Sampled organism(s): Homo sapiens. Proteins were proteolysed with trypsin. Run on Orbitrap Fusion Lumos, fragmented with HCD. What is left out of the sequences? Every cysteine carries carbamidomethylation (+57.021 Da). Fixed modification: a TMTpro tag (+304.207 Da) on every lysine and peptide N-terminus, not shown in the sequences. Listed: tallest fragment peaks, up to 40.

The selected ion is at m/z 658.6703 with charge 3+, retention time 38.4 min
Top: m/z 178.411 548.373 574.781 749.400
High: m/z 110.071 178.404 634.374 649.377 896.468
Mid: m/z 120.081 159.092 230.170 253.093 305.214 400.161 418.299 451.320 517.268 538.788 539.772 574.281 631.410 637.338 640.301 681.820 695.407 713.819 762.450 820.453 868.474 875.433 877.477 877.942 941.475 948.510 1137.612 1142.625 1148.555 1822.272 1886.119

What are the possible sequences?
ITDDFHDMM(ox)PK (0.99)

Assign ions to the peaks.
H immonium (110.071), F immonium (120.081), HD internal (253.093), whole tag (305.214), DFH internal (400.161), b1 (418.299), y1 (451.320), b6++ (517.268), y6++ (539.772), y2 (548.373), b7++ (574.781), y3-CH4SO (631.410), b3 (634.374), precursor-CH4SO+++ (637.338), b8++ (640.301), y3 (695.407), b9++ (713.819), b4 (749.400), y4-CH4SO (762.450), a5 (868.474), y5-CH4SO (877.477), b5 (896.468), y5 (941.475), b7 (1148.555)

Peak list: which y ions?
y1, y2, y3, y5 and y6.

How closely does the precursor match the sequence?
A theoretical m/z of 658.6701 puts the error at +0.4 ppm.